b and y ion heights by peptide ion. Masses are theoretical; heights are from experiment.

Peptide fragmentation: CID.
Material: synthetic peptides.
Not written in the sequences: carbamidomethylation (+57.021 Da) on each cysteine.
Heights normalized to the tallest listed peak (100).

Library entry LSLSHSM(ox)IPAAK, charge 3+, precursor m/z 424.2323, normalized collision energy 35
145.097 = 0.2 (y3^2)
147.113 = 1.1 (y1)
193.624 = 0.6 (y4^2)
201.123 = 11.9 (b2)
218.150 = 0.2 (y2)
250.166 = 0.1 (y5^2)
269.653 = 0.3 (b5^2)
289.187 = 0.4 (y3)
313.169 = 0.4 (b6^2)
314.207 = 0.3 (b3)
367.199 = 1.9 (y7^2)
386.240 = 6.1 (y4)
401.239 = 1.1 (b4)
435.729 = 3.4 (y8^2)
443.229 = 0.7 (b8^2)
479.245 = 14.6 (y9^2)
491.755 = 0.4 (b9^2)
499.324 = 1.7 (y5)
527.273 = 4.1 (b10^2)
535.787 = 100.0 (y10^2)
538.298 = 0.9 (b5)
579.303 = 53.3 (y11^2)
625.330 = 0.1 (b6)
646.359 = 1.8 (y6)
733.391 = 1.6 (y7)
772.366 = 0.7 (b7)
870.450 = 0.1 (y8)
885.450 = 0.4 (b8)
957.482 = 0.1 (y9)

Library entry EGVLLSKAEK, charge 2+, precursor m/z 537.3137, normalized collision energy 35
187.071 = 13.4 (b2)
276.155 = 4.6 (y2)
286.140 = 26.8 (b3)
338.205 = 1.0 (y6^2)
347.193 = 18.5 (y3)
394.747 = 17.0 (y7^2)
399.224 = 11.3 (b4)
444.282 = 21.9 (y8^2)
464.261 = 0.9 (b9^2)
472.792 = 68.7 (y9^2)
475.287 = 12.6 (y4)
512.308 = 12.1 (b5)
562.320 = 100.0 (y5)
599.340 = 3.3 (b6)
675.404 = 93.3 (y6)
727.435 = 5.0 (b7)
788.488 = 89.4 (y7)
798.472 = 7.0 (b8)
887.556 = 3.7 (y8)
927.515 = 23.7 (b9)
944.578 = 1.3 (y9)

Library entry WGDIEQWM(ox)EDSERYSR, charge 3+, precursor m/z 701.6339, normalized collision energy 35
213.111 = 1.9 (y3^2)
244.108 = 3.9 (b2)
262.151 = 1.1 (y2)
291.161 = 1.9 (y4^2)
355.683 = 7.3 (y5^2)
359.135 = 11.5 (b3)
399.199 = 12.1 (y6^2)
425.214 = 4.0 (y3)
456.712 = 9.4 (y7^2)
472.219 = 3.0 (b4)
521.233 = 28.0 (y8^2)
581.315 = 3.0 (y4)
594.751 = 35.4 (y9^2)
601.262 = 10.6 (b5)
687.791 = 66.1 (y10^2)
710.358 = 0.2 (y5)
729.320 = 3.8 (b6)
751.820 = 85.7 (y11^2)
797.390 = 4.5 (y6)
816.341 = 100.0 (y12^2)
839.844 = 1.7 (b13^2)
872.883 = 39.2 (y13^2)
912.417 = 3.1 (y7)
915.400 = 4.4 (b7)
921.375 = 4.4 (b14^2)
930.397 = 53.9 (y14^2)
958.908 = 92.8 (y15^2)
1041.460 = 1.2 (y8)
1062.435 = 1.3 (b8)
1191.478 = 1.8 (b9)
1306.505 = 2.4 (b10)

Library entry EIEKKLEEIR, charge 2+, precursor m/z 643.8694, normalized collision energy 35
243.134 = 3.3 (b2)
288.203 = 66.6 (y2)
330.190 = 0.5 (y5^2)
371.229 = 1.5 (b6^2)
372.177 = 4.4 (b3)
394.237 = 7.1 (y6^2)
417.246 = 20.9 (y3)
435.750 = 0.4 (b7^2)
458.285 = 31.8 (y7^2)
500.271 = 3.8 (b4)
522.806 = 14.2 (y8^2)
546.288 = 31.5 (y4)
579.348 = 36.6 (y9^2)
628.366 = 12.3 (b5)
659.372 = 85.5 (y5)
741.451 = 7.1 (b6)
787.467 = 100.0 (y6)
870.493 = 10.5 (b7)
915.562 = 27.0 (y7)
999.536 = 33.5 (b8)
1044.605 = 17.9 (y8)
1112.620 = 5.8 (b9)
1157.689 = 1.0 (y9)